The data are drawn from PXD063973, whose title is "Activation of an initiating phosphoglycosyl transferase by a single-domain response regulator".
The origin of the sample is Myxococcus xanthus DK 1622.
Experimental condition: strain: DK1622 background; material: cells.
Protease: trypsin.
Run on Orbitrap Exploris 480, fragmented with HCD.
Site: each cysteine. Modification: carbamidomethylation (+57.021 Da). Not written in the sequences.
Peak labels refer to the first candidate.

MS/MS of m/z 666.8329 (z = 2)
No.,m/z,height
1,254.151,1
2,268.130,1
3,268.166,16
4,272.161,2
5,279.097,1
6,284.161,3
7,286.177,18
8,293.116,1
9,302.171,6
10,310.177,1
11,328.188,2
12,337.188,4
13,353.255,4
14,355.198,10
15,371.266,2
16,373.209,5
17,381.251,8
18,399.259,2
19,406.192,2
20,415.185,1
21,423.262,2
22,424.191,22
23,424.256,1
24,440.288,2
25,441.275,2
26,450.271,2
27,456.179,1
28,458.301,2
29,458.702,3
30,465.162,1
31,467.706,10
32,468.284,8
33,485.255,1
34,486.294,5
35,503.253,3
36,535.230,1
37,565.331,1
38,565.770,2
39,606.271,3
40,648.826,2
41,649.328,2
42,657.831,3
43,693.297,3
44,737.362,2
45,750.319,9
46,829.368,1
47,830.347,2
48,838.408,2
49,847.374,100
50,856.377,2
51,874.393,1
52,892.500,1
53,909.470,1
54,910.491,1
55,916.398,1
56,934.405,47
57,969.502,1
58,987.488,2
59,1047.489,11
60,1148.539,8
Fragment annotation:
y8	847.374
y9	934.405
y8²⁺	424.191
b3	286.177
b3-H2O	268.166
y10	1047.489
y9²⁺	467.706
int(LSPG)	355.198
y7	750.319
b4-H2O	381.251
y11	1148.539
b5-H2O	468.284
int(TLS)	302.171
b5	486.294
y6	693.297
y9-H2O²⁺	458.702
int(TLS-H2O)	284.161
y5	606.271
precursor-H2O²⁺	657.831
a5	458.301
y11-H2O²⁺	565.770
y8-NH3	830.347
y3	406.192
b4	399.259
a4	371.266
y9-H2O	916.398
y4	535.230
b6-H2O	565.331
y8-H2O²⁺	415.185
b10-H2O	909.470
y8-H2O	829.368
Call: ALTLSPGSAECAR (prob. 0.99)
Modifications: only the fixed ones; Elemental formula: C54H93N17O20S; Calculated mass: 1331.6503 Da; Share of listed intensity explained: 86%; Cleavages seen: 9 of 12; Species: Myxococcus xanthus; Measured neutral mass: 1331.651 Da; Order not fixed by the main ion series: A1-L2, C11-R13